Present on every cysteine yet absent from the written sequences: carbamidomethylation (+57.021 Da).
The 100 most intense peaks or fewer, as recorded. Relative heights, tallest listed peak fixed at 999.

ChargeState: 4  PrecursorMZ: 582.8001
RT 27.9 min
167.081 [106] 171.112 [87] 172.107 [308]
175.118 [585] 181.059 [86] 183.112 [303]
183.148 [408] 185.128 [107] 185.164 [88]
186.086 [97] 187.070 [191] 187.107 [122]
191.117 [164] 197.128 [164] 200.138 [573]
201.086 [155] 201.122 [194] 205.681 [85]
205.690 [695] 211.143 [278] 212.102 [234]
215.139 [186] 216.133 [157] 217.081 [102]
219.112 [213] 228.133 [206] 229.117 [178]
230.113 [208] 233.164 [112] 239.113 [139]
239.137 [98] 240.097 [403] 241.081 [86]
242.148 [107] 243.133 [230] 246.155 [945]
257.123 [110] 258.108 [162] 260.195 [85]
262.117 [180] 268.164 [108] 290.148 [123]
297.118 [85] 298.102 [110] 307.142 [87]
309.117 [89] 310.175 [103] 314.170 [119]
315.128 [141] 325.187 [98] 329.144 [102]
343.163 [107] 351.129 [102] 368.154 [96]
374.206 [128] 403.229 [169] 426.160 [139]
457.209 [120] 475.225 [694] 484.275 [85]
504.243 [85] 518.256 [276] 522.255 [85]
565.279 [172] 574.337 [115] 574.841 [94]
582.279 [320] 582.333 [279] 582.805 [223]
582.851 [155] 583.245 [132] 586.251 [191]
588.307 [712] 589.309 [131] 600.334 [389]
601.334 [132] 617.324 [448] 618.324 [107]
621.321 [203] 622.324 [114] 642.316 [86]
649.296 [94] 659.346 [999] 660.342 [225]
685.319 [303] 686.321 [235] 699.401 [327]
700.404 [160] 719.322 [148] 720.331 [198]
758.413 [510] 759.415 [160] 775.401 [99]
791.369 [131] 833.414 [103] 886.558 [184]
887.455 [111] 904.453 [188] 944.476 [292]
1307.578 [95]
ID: SKLEAAVTQAEQQGEVALNDAR
Match confidence: 0.99
Formula: C96H162N30O37; Monoisotopic mass: 2327.1717 Da; Precursor error: -0.2 ppm; Share of listed intensity explained: 35%; Cleavages seen: 11 of 21; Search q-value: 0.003
Peak labels: 175.118 is y1, 216.133 is b2, 242.148 is internal-AAV, 246.155 is y2, 297.118 is internal-QGE-H2O, 314.170 is internal-LEA, 315.128 is internal-QGE, 329.144 is internal-QAE, 343.163 is internal-LND, 457.209 is y4-H2O, 475.225 is y4, 588.307 is y5, 589.309 is y5 isotope, 600.334 is b6, 601.334 is b6 isotope, 642.316 is y6-NH3, 659.346 is y6, 699.401 is b7, 700.404 is b7 isotope, 758.413 is y7, 759.415 is y7 isotope, 887.455 is y8, 944.476 is y9

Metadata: Derived from Mus musculus. Recorded for this sample: genotype: wild type; treatment: anti-MCCA antibody pull-down. Protease: trypsin. Precursors were fragmented using HCD; instrument: Q Exactive.